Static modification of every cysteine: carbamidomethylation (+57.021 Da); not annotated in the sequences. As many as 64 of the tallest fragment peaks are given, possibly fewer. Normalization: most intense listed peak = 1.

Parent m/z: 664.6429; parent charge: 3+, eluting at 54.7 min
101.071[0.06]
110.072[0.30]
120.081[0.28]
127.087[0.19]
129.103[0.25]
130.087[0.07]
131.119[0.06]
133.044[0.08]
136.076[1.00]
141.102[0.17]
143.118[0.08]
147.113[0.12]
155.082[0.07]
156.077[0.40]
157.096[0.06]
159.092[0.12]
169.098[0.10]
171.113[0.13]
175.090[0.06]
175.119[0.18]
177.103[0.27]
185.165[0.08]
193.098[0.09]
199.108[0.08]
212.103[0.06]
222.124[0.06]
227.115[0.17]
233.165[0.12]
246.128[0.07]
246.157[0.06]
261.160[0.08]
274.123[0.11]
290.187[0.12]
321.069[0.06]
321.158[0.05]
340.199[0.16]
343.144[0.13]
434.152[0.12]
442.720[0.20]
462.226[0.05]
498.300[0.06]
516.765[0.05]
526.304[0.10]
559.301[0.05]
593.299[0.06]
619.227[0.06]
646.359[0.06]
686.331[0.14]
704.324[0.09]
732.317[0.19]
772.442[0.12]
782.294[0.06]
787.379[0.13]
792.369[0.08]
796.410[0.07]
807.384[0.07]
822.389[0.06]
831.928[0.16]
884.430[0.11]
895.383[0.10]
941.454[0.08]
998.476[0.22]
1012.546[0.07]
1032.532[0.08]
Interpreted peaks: 156.08 [y1 +H] | 227.12 [y2 +A] | 340.20 [y3 +I] | 526.30 [y5 +SV] | 686.33 [y6 +C] | 787.38 [y7 +T] | 884.43 [y8 +P] | 442.72 [y8^2] | 941.45 [y9 +G] | 998.48 [y10 +G] | 274.12 [b2 +IC] | 434.15 [b3 +C] | 732.32 [b7] | 895.38 [b8 +Y] | 462.23 [y9-18^2] | 246.13 [a2] | 704.32 [a7] | 127.09 [GP-28 internal] | 129.10 [VG-28 internal] | 143.12 [IG-28 internal] | 155.08 [GP internal] | 157.10 [VG internal] | 171.11 [IG internal] | 199.11 [PT internal] | 212.10 [GGP internal] | 321.07 [CC internal] | 110.07 [immonium H] | 133.04 [immonium C(cam)] | 136.08 [immonium Y]
First choice: ICCIGAGYVGGPTCSVIAH 0.99
Calculated monoisotopic mass: 1990.9063 Da
Error: +0.3 ppm
Matched intensity: 59%
Protein match: UDP-glucose 6-dehydrogenase (UGDH, O60701)
Protein positions: 7-25
Species: Homo sapiens
Neutral mass: 1990.907 Da

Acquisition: The analysed material came from Homo sapiens. Experimental condition: material: liver tissue; method: LC-MS/MS, Q Exactive HF. Which fragmentation method? HCD.